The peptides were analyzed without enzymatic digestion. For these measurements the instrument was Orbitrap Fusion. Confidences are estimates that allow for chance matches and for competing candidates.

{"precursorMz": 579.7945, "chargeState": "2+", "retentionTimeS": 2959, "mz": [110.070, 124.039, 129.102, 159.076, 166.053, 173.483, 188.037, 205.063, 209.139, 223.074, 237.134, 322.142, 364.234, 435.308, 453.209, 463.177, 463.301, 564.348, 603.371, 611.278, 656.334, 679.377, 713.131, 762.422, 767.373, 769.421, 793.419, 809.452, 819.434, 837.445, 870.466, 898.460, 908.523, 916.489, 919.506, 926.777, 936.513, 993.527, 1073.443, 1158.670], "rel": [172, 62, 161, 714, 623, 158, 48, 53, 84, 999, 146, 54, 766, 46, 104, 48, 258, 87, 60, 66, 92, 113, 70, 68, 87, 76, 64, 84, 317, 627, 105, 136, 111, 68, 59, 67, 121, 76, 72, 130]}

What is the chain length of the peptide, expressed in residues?
Residue count: 11.

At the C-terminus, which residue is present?
Methionine [M].

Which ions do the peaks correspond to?
immonium H	110.070
y2-CH4SO	159.076
y1	166.053
y2-H2O	205.063
internal HV-CO	209.139
y2	223.074
internal HV	237.134
y3	322.142
b3	364.234
a4	435.308
internal HVTD	453.209
b4	463.301
b5	564.348
b6	679.377
a8	809.452
b8-H2O	819.434
b8	837.445
a9	908.523
b9	936.513
b10	993.527

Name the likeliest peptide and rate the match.
LLHVTDTGVGM[+15.9949] (99%)

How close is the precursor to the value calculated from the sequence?
From the calculated m/z, 579.7948, an error of -0.5 ppm follows.